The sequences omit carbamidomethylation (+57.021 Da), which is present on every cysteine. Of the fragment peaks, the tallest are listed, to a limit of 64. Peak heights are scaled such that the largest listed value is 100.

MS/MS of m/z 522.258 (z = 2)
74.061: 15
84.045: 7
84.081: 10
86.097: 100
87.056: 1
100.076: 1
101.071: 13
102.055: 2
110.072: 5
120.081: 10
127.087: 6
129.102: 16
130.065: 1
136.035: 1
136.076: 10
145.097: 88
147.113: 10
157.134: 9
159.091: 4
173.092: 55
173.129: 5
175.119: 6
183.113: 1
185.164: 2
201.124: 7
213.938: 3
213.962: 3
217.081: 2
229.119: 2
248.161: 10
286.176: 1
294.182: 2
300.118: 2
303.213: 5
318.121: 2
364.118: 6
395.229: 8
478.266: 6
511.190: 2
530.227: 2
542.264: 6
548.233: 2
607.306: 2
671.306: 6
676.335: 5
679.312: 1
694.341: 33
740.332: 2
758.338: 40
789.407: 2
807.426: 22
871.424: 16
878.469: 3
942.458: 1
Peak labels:
147.113 y1+
248.161 y2+
395.229 y3+
542.264 y4+
671.306 y5+
758.338 y6+
871.424 y7+
942.458 y8+
173.092 b2+
286.176 b3+
129.102 y1-H2O+
478.266 y4-CH4SO+
607.306 y5-CH4SO+
694.341 y6-CH4SO+
740.332 y6-H2O+
807.426 y7-CH4SO+
74.061 a1+
145.097 a2+
173.129 int(IS-CO)
183.113 int(IS-H2O)
201.124 int(IS)
217.081 int(SE)
364.118 int(SEM(ox))
84.045 Imm-E-H2O
84.081 Imm-K-NH3
86.097 Imm-L/I
102.055 Imm-E
120.081 Imm-F
Top candidate: TAISEM(ox)FTK
Assignment confidence: 99%
Competing matches: none
Theoretical neutral mass: 1042.5005 Da; Matched intensity: 84%; Species: Dreissena polymorpha; Order not fixed by the main ion series: none

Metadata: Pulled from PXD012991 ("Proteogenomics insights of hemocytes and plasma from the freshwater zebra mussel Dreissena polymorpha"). Biological source: Dreissena polymorpha. Cleavage enzyme: trypsin. Run on Q Exactive.